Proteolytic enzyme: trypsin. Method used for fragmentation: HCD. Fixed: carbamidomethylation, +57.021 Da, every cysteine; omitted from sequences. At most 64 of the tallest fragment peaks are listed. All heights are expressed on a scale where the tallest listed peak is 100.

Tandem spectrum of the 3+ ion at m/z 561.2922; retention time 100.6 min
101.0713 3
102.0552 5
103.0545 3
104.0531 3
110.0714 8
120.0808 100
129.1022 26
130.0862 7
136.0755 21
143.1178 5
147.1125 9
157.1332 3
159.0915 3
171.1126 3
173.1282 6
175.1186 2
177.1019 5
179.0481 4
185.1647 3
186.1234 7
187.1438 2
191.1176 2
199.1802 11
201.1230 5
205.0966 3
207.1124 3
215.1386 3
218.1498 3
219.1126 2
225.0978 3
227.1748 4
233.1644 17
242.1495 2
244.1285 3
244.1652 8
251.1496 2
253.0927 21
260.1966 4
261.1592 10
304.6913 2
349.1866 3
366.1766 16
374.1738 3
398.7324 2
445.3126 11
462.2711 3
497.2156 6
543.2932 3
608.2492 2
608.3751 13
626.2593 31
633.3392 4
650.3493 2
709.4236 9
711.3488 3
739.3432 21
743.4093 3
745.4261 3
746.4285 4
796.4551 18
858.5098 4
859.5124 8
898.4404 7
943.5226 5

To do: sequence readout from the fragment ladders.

The precursor ion at m/z 561.2922 carries charge 3+, so its neutral mass is 1680.855 Da.

y ladder from the C-terminus, baseline water + proton = 19.018:
y1 147.1125: +128.0947 = K
y2 260.1966: +113.0841 = L/I
y4 445.3126: +185.1160 = perhaps G + K (order unknown)
y5 608.3751: +163.0625 = Y
y6 709.4236: +101.0485 = T
y7 796.4551: +87.0315 = S
y8 943.5226: +147.0675 = F
From the end of the y ladder to the whole peptide (MH+): 738.34 = an open gap

The b-ion series, read from the N-terminus, with a start of 1.007 (one proton):
b2 253.0927: +252.0854 = perhaps D + H (order unknown)
b3 366.1766: +113.0839 = L/I
b4 497.2156: +131.0390 = M
b5 626.2593: +129.0437 = E
b6 739.3432: +113.0839 = L/I

The steps fix [252.0854]LMELFSTY[185.1160]LK, where a mass stands for residues that they leave open. Any L could be I.

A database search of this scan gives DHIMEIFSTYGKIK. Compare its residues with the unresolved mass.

DH weighs 252.086, for the gap of 252.0854.
GK weighs 185.116, for the gap of 185.1160.
Whole peptide: calculated 1680.855 Da, measured 1680.855.

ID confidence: very high
Identified fragments: 147.1125 y(1)+; 260.1966 y(2)+; 445.3126 y(4)+; 608.3751 y(5)+; 304.6913 y(5)++; 709.4236 y(6)+; 796.4551 y(7)+; 398.7324 y(7)++; 943.5226 y(8)+; 253.0927 b(2)+; 366.1766 b(3)+; 497.2156 b(4)+; 626.2593 b(5)+; 739.3432 b(6)+; 129.1022 y(1)-H2O+; 130.0862 y(1)-NH3+; 608.2492 b(5)-H2O+; 225.0978 a(2)+; 711.3488 a(6)+; 186.1234 GK internal; 233.1644 IF-CO internal; 251.1496 HI internal; 261.1592 IF internal; 349.1866 YGK internal; 374.1738 IME internal; 462.2711 YGKI internal; 102.0552 imm(E); 104.0531 imm(M); 110.0714 imm(H); 120.0808 imm(F); 136.0755 imm(Y)